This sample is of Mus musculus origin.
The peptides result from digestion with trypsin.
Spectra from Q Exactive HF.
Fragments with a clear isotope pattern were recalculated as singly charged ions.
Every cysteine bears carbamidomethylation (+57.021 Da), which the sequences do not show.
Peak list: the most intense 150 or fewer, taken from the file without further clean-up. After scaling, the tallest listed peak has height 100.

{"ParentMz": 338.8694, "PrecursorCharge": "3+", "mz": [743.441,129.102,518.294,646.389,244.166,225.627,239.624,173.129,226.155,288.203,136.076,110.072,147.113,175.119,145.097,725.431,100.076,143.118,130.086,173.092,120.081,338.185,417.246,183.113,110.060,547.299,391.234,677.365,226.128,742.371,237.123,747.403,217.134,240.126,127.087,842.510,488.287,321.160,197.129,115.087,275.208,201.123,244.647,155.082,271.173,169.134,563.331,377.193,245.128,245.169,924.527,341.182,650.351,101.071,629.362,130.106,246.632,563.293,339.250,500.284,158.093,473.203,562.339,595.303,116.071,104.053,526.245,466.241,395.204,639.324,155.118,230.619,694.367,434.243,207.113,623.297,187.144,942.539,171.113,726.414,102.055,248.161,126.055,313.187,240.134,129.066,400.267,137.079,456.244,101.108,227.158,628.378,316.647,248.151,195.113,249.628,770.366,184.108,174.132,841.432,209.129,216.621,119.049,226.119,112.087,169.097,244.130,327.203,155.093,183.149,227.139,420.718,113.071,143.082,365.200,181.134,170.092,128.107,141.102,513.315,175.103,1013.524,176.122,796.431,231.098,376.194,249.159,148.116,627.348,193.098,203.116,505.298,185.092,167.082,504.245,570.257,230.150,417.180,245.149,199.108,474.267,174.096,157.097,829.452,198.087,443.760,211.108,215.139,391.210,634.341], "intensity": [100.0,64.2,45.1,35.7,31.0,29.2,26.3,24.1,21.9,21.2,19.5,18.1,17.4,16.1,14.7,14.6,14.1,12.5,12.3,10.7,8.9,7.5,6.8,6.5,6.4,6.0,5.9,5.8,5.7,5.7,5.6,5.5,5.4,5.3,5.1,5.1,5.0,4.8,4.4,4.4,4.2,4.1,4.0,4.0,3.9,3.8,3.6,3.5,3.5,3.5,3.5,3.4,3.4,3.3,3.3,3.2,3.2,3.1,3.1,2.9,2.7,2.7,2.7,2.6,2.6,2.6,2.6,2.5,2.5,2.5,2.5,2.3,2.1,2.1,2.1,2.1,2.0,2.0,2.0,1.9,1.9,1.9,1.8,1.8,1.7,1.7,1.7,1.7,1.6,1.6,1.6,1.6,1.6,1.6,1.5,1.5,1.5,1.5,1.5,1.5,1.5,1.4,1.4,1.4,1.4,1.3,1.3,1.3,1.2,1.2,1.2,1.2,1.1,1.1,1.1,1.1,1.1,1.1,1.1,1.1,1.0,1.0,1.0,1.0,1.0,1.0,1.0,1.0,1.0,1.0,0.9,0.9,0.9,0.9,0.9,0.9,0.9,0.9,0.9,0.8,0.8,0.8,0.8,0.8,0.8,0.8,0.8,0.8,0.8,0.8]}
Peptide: ATVPKTEIR
Certainty: secure
Could also be: n/a
PTMs: none
Formula: C44H79N13O14
Theoretical neutral mass: 1013.5869 Da
Precursor error: -0.6 ppm
Protein: Small ribosomal subunit protein eS24 (Rps24, P62849)
Protein positions: 33-41
Species: Mus musculus
Neutral mass: 1013.586 Da
Order taken from the database: A1-T2
Annotated peaks: imm(K) (101.11); imm(E) (102.06); imm(R-NH3) (112.09); a2 (145.10); b2-H2O (155.08); y1-NH3 (158.09); internal-VP-CO (169.13); b2 (173.09); internal-TV-CO (173.13); b2 13C (174.10); internal-TV-CO 13C (174.13); y1 (175.12); y1 13C (176.12); internal-TV-H2O (183.11); internal-VP (197.13); internal-TV (201.12); y3++ (209.13); internal-PK (226.16); internal-PK 13C (227.16); internal-KT (230.15); internal-TE (231.10); a3 (244.17); b5++ (249.16); y2-NH3 (271.17); y2 (288.20); internal-PKT (327.20); y3 (417.25); internal-PKTE (456.24); y4-H2O (500.28); y4 (518.29); y5-H2O (628.38); y5-NH3 (629.36); y5 (646.39); y6-H2O (725.43); y6-NH3 (726.41); y6 (743.44); y7 (842.51)